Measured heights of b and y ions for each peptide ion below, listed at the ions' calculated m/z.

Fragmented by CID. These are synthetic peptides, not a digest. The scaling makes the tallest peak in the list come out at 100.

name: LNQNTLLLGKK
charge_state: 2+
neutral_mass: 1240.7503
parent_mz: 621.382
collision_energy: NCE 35
mz: [228.134, 275.208, 332.229, 356.193, 445.313, 470.236, 507.819, 558.397, 564.840, 571.283, 671.481, 684.367, 772.529, 797.452, 886.572, 910.536, 967.557, 1014.631, 1095.652, 1128.674]
rel: [18, 4, 51, 18, 66, 10, 79, 47, 100, 15, 33, 14, 55, 11, 89, 16, 5, 94, 20, 5]
assignment: ["b2", "y2", "y3", "b3", "y4", "b4", "y9 2+", "y5", "y10 2+", "b5", "y6", "b6", "y7", "b7", "y8", "b8", "b9", "y9", "b10", "y10"]

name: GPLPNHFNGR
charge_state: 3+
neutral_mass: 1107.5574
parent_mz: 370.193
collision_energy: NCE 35
mz: [116.574, 155.081, 175.119, 232.140, 247.130, 268.166, 308.664, 315.659, 346.183, 365.218, 382.198, 421.207, 439.219, 467.730, 477.749, 479.261, 493.252, 526.275, 616.320, 630.311, 744.354, 841.406]
rel: [1, 12, 1, 1, 1, 10, 1, 1, 3, 1, 1, 100, 1, 6, 47, 1, 2, 1, 1, 1, 1, 1]
assignment: ["y2 2+", "b2", "y1", "y2", "y4 2+", "b3", "b6 2+", "y5 2+", "y3", "b4", "b7 2+", "y7 2+", "b8 2+", "b9 2+", "y8 2+", "b5", "y4", "y9 2+", "b6", "y5", "y6", "y7"]

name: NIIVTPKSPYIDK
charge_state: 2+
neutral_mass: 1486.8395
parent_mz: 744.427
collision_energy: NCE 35
mz: [228.134, 262.140, 341.218, 375.224, 427.261, 440.287, 474.263, 524.787, 538.287, 541.334, 557.319, 574.322, 613.861, 630.864, 635.340, 638.387, 671.374, 687.406, 722.372, 766.482, 850.467, 853.514, 947.520, 950.567, 1048.567, 1113.630, 1147.636, 1226.714, 1260.720, 1341.741, 1373.804]
rel: [9, 6, 32, 3, 2, 11, 9, 18, 1, 11, 2, 9, 8, 45, 24, 5, 5, 19, 26, 2, 7, 8, 100, 3, 74, 7, 57, 12, 20, 14, 1]
assignment: ["b2", "y2", "b3", "y3", "b8 2+", "b4", "y8 2+", "y9 2+", "y4", "b5", "b10 2+", "y10 2+", "b11 2+", "y11 2+", "y5", "b6", "b12 2+", "y12 2+", "y6", "b7", "y7", "b8", "y8", "b9", "y9", "b10", "y10", "b11", "y11", "b12", "y12"]

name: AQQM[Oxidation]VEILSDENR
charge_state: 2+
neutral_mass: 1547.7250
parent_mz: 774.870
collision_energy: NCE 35
mz: [289.162, 328.162, 418.204, 475.197, 488.241, 533.231, 537.775, 574.265, 611.293, 620.263, 675.322, 703.308, 733.348, 739.351, 816.392, 846.432, 929.476, 975.474, 1016.508, 1074.543, 1131.535, 1221.578, 1260.578, 1349.637, 1374.621]
rel: [7, 4, 12, 10, 3, 25, 1, 27, 2, 100, 59, 26, 79, 7, 43, 47, 54, 70, 14, 27, 4, 15, 6, 16, 9]
assignment: ["y2", "b3", "y3", "b4", "y8 2+", "y4", "y9 2+", "b5", "y10 2+", "y5", "y11 2+", "b6", "y6", "y12 2+", "b7", "y7", "b8", "y8", "b9", "y9", "b10", "y10", "b11", "y11", "b12"]

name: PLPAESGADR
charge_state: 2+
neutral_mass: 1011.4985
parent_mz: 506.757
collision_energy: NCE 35
mz: [175.119, 211.144, 290.146, 308.197, 317.643, 353.162, 361.183, 379.234, 401.688, 418.204, 458.230, 595.309, 634.279, 652.330, 705.316, 723.367, 802.369, 838.394, 915.453]
rel: [1, 21, 1, 1, 1, 1, 1, 1, 80, 2, 2, 1, 3, 1, 2, 1, 100, 1, 1]
assignment: ["y1", "b2", "y2", "b3", "y6 2+", "y7 2+", "y3", "b4", "y8 2+", "y4", "y9 2+", "b6", "y6", "b7", "y7", "b8", "y8", "b9", "y9"]

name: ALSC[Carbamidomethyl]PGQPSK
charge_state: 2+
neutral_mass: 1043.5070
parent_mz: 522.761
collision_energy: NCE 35
mz: [147.113, 185.128, 234.145, 272.160, 307.169, 331.198, 387.184, 430.700, 432.191, 459.256, 487.242, 516.278, 529.244, 586.265, 613.330, 714.324, 773.361, 811.377, 860.393, 898.409, 973.477]
rel: [1, 11, 2, 7, 1, 64, 9, 71, 16, 3, 9, 4, 1, 3, 100, 48, 22, 1, 72, 3, 1]
assignment: ["y1", "b2", "y2", "b3", "y6 2+", "y3", "y7 2+", "y8 2+", "b4", "y4", "y9 2+", "y5", "b5", "b6", "y6", "b7", "y7", "b8", "y8", "b9", "y9"]

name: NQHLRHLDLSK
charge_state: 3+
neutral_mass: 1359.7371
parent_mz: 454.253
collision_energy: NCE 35
mz: [147.113, 174.118, 234.145, 243.109, 247.130, 288.174, 325.180, 347.229, 356.703, 380.168, 393.710, 434.754, 450.252, 462.256, 491.296, 493.252, 507.765, 559.825, 564.307, 575.340, 607.823, 623.854, 649.353, 712.399, 786.412, 868.500, 899.496, 981.584]
rel: [6, 1, 4, 8, 1, 2, 8, 39, 7, 11, 9, 29, 1, 7, 33, 5, 56, 100, 26, 12, 44, 15, 5, 7, 3, 1, 1, 1]
assignment: ["y1", "y3 2+", "y2", "b2", "b4 2+", "y5 2+", "b5 2+", "y3", "y6 2+", "b3", "b6 2+", "y7 2+", "b7 2+", "y4", "y8 2+", "b4", "b8 2+", "y9 2+", "b9 2+", "y5", "b10 2+", "y10 2+", "b5", "y6", "b6", "y7", "b7", "y8"]

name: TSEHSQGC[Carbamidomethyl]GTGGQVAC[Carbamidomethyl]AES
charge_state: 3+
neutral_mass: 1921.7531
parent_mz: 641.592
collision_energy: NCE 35
mz: [228.098, 235.092, 306.130, 364.154, 444.169, 455.188, 466.160, 472.680, 523.204, 537.197, 551.715, 636.266, 644.255, 670.279, 693.789, 727.301, 729.307, 764.324, 803.323, 809.323, 821.346, 867.844, 878.367, 887.331, 909.362, 911.360, 944.353, 979.415, 1036.436, 1045.400, 1102.422, 1159.443, 1287.502]
rel: [1, 4, 3, 1, 6, 5, 20, 5, 31, 28, 11, 1, 1, 7, 100, 4, 46, 9, 13, 42, 10, 1, 22, 11, 14, 6, 6, 2, 6, 9, 1, 4, 1]
assignment: ["b4 2+", "y2", "y3", "b7 2+", "b8 2+", "b4", "y4", "b9 2+", "b10 2+", "y5", "b11 2+", "y6", "b13 2+", "b6", "b14 2+", "b7", "b15 2+", "y7", "y16 2+", "b16 2+", "y8", "y17 2+", "y9", "b8", "b18 2+", "y18 2+", "b9", "y10", "y11", "b10", "b11", "b12", "b13"]

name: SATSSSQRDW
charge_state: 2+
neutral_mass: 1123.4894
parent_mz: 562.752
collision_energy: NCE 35
mz: [159.076, 205.097, 260.124, 320.124, 346.162, 347.156, 389.678, 403.194, 433.194, 434.188, 460.707, 476.225, 483.717, 519.236, 521.220, 604.284, 649.279, 691.316, 778.348, 805.380, 865.380, 920.407, 966.428]
rel: [1, 16, 11, 15, 1, 5, 1, 1, 2, 8, 5, 23, 100, 4, 4, 18, 6, 39, 35, 23, 35, 33, 15]
assignment: ["b2", "y1", "b3", "y2", "y5 2+", "b4", "y6 2+", "b8 2+", "y7 2+", "b5", "b9 2+", "y3", "y8 2+", "y9 2+", "b6", "y4", "b7", "y5", "y6", "b8", "y7", "b9", "y8"]

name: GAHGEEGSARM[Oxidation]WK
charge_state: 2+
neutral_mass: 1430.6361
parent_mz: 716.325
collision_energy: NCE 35
mz: [266.125, 323.146, 333.192, 363.146, 452.189, 476.715, 480.228, 550.233, 555.256, 581.231, 583.767, 636.329, 638.253, 643.273, 652.296, 687.815, 707.366, 725.285, 794.398, 796.322, 851.419, 952.423, 980.462, 1099.458, 1109.504, 1166.526, 1285.538, 1303.585]
rel: [7, 3, 3, 1, 9, 6, 1, 3, 1, 16, 8, 4, 8, 31, 100, 4, 71, 3, 4, 3, 16, 6, 12, 3, 5, 13, 1, 3]
assignment: ["b3", "b4", "y2", "b8 2+", "b5", "b10 2+", "y3", "b11 2+", "y9 2+", "b6", "y10 2+", "y4", "b7", "b12 2+", "y11 2+", "y12 2+", "y5", "b8", "y6", "b9", "y7", "b10", "y8", "b11", "y9", "y10", "b12", "y11"]

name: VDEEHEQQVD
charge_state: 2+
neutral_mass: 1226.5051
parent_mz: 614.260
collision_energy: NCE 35
mz: [215.103, 233.113, 344.145, 361.172, 378.170, 434.178, 442.691, 473.188, 489.230, 498.207, 507.212, 547.741, 564.726, 618.273, 739.289, 755.332, 867.348, 884.374, 995.406, 1013.417, 1094.475, 1128.444]
rel: [2, 10, 2, 4, 1, 1, 2, 2, 5, 71, 2, 100, 1, 1, 3, 1, 14, 1, 45, 2, 1, 1]
assignment: ["b2", "y2", "b3", "y3", "y6 2+", "b7 2+", "y7 2+", "b4", "y4", "b8 2+", "y8 2+", "b9 2+", "y9 2+", "y5", "b6", "y6", "b7", "y7", "b8", "y8", "b9", "y9"]

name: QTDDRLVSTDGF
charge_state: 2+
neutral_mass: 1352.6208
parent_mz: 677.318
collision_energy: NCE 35
mz: [223.108, 230.114, 338.135, 345.140, 365.180, 439.182, 447.738, 458.230, 460.167, 505.251, 526.214, 562.765, 566.267, 594.778, 613.288, 616.269, 625.283, 729.353, 738.367, 828.421, 894.468, 915.453, 1009.495, 1016.501, 1124.522, 1131.528, 1188.549, 1225.570]
rel: [5, 2, 18, 1, 2, 14, 2, 1, 2, 1, 100, 5, 18, 51, 3, 4, 16, 11, 3, 100, 4, 15, 3, 12, 5, 3, 2, 1]
assignment: ["y2", "b2", "y3", "b3", "b6 2+", "y4", "y8 2+", "b8 2+", "b4", "y9 2+", "y5", "y10 2+", "b10 2+", "b11 2+", "y11 2+", "b5", "y6", "b6", "y7", "b7", "y8", "b8", "y9", "b9", "y10", "b10", "b11", "y11"]

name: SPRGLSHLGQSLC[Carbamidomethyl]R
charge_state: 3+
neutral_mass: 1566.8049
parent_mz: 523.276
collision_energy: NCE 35
mz: [168.078, 171.100, 175.119, 185.092, 224.620, 256.153, 268.136, 332.166, 335.150, 341.193, 368.198, 398.215, 417.219, 424.741, 448.234, 453.251, 485.748, 511.299, 517.281, 529.264, 535.266, 560.797, 585.806, 598.331, 614.317, 617.339, 663.324, 692.367, 697.354, 720.346, 735.390, 833.430, 848.474, 905.495, 970.489, 1033.554, 1057.521, 1120.586]
rel: [1, 1, 3, 1, 1, 1, 1, 1, 5, 1, 54, 1, 10, 47, 8, 16, 6, 22, 28, 2, 21, 7, 1, 13, 2, 2, 19, 1, 4, 100, 40, 28, 1, 1, 1, 1, 1, 1]
assignment: ["y2 2+", "b3 2+", "y1", "b2", "y3 2+", "b5 2+", "y4 2+", "y5 2+", "y2", "b3", "b7 2+", "b4", "y7 2+", "b8 2+", "y3", "b9 2+", "y8 2+", "b5", "b10 2+", "y9 2+", "y4", "b11 2+", "y10 2+", "b6", "y11 2+", "b12 2+", "y5", "y12 2+", "b13 2+", "y6", "b7", "y7", "b8", "b9", "y8", "b10", "y9", "b11"]

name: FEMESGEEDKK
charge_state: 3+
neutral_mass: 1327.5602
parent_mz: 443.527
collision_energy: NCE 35
mz: [138.108, 147.113, 195.621, 260.142, 275.208, 277.118, 324.664, 353.174, 390.235, 396.690, 408.159, 461.212, 519.277, 537.201, 591.253, 591.735, 624.233, 648.320, 681.255, 705.341, 792.373, 810.297, 921.416, 939.340, 1054.367]
rel: [8, 5, 1, 3, 40, 100, 1, 6, 6, 43, 10, 26, 16, 14, 96, 61, 4, 4, 3, 5, 24, 5, 5, 1, 10]
assignment: ["y2 2+", "y1", "y3 2+", "y4 2+", "y2", "b2", "y5 2+", "y6 2+", "y3", "y7 2+", "b3", "y8 2+", "y4", "b4", "y10 2+", "b10 2+", "b5", "y5", "b6", "y6", "y7", "b7", "y8", "b8", "b9"]